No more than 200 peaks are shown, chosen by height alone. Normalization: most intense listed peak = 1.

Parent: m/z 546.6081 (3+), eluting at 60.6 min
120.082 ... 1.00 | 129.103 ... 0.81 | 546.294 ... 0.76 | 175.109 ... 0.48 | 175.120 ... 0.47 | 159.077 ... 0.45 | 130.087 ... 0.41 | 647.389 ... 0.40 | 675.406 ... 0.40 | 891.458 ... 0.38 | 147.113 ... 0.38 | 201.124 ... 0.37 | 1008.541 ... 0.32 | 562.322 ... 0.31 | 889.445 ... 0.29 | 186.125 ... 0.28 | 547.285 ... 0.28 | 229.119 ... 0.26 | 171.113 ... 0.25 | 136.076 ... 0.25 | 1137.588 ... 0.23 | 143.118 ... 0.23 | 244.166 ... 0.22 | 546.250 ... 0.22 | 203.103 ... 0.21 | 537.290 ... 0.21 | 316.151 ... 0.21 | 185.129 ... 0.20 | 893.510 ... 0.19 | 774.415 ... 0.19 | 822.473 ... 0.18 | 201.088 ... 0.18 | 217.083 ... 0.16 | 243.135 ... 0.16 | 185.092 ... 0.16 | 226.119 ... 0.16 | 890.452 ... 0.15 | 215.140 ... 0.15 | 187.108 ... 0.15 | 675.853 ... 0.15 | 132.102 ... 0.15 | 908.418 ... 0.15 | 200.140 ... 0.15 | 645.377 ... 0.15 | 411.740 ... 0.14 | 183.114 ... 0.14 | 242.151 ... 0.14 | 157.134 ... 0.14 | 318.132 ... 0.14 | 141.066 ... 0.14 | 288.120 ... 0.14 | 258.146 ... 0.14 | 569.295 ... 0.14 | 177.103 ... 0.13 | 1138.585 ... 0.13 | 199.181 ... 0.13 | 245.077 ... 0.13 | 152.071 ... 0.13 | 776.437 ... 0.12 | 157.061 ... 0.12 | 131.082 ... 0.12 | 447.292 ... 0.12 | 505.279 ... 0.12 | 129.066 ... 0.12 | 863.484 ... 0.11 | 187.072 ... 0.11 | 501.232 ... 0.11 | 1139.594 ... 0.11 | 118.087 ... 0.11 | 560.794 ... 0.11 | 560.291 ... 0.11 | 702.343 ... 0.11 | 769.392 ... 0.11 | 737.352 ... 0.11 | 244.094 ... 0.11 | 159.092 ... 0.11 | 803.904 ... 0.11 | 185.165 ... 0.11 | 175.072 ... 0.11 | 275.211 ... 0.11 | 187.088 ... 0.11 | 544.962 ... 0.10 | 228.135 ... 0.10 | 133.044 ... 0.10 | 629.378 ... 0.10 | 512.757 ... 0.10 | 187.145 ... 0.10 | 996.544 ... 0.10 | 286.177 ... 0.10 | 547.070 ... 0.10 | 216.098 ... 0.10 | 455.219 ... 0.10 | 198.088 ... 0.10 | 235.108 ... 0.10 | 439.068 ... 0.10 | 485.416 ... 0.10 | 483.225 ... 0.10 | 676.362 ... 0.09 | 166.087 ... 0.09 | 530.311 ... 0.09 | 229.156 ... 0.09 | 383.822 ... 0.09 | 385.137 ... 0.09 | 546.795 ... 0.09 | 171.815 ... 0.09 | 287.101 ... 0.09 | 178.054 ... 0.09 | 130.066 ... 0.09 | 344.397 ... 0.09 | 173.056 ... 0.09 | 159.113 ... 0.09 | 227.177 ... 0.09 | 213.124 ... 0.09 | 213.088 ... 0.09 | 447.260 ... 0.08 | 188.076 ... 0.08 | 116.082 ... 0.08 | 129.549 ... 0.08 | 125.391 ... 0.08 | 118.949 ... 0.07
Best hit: TGENVEDAFLDTAKK
Confidence: 99%
Lower-ranked matches: none in contention
Modified residues: none; Calculated mass: 1636.7944 Da; Explained intensity: 32%; Backbone bonds with an ion: 11 of 14; Precursor neutral mass: 1636.802 Da
Fragment matches:
immonium F	120.082
y1-H2O	129.103
b2	159.077
y1-NH3	130.087
y6	675.406
y1	147.113
y9	1008.541
y5	562.322
y10	1137.588
y8	893.510
y7	822.473
y12++	675.853
y7++	411.740
b2-H2O	141.066
b3	288.120
y10++	569.295
y10 isotope	1138.585
a2	131.082
y4	447.292
b5	501.232
y10 2nd isotope	1139.594
y10-H2O++ isotope	560.794
y10-H2O++	560.291
b14-H2O++	737.352
y2	275.211
b5-H2O	483.225
b4-NH3	385.137
y8++	447.260

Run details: Proteins were digested with trypsin. These are HCD spectra acquired on Q Exactive.